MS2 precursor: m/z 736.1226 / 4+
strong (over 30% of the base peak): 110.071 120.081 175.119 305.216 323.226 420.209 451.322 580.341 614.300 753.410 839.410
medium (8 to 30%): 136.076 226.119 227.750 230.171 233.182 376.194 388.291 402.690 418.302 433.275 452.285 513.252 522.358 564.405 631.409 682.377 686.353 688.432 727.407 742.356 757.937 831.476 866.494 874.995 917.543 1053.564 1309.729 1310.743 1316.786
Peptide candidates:
  [TMTpro]-QFFLQCLNLRPSAAGDSCPGTQAGR, 0.60
  something else, 0.40
Neutral mass: 2940.461 Da
Fragment assignments:
Imm-F	120.081
y1	175.119
tag ion	305.216
b1	433.275
b2	580.341
y7	686.353
b3	727.407
b6-18	1053.564

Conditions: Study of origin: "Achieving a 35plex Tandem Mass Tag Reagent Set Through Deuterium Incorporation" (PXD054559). The sample originates from Homo sapiens. The sample: material: cells. Proteolytic enzyme: trypsin. MS/MS fragmentation: HCD.